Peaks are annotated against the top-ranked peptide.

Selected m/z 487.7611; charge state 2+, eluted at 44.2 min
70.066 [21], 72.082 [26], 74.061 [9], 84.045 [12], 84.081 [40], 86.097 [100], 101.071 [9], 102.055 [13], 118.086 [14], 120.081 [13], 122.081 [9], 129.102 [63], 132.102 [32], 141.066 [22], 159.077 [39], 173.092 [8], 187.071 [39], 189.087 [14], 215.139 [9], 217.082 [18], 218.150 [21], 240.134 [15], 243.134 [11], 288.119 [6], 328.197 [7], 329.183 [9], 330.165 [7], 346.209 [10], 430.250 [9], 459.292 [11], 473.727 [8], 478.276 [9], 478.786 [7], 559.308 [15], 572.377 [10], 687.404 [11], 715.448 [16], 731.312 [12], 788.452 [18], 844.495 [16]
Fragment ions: immonium L/I 86.097 | immonium K-NH3 84.081 | a_2 159.077 | b_2 187.071 | y_2 218.150 | y_7 788.452 | immonium E 102.055 | immonium E-H2O 84.045 | y_6 687.404 | y_4 459.292 | y_5 572.377 | y_3 346.209 | y_3-NH3 329.183 | immonium T 74.061 | immonium Q 101.071 | int. TDL 330.165 | y_3-H2O 328.197 | b_3 288.119
Rank 1: GETDLIQKA (confident, 99%)
PTMs: none | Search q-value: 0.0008 | From protein: Leucine-rich PPR motif-containing protein, mitochondrial (LRPPRC, P42704) | Precursor neutral mass: 973.508 Da | Stretches of unproven order: G1-E2, K8-A9

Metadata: Derived from Homo sapiens. Sample conditions: strain: HMy2.C1R transfected with HLA-B*40:02; material: B lymphoblastoid cells; extract: HLA class I-bound peptides (W6/32 immunoaffinity, acid elution). The analysis was done without digesting the sample with a protease. Instrument: Q Exactive, HCD.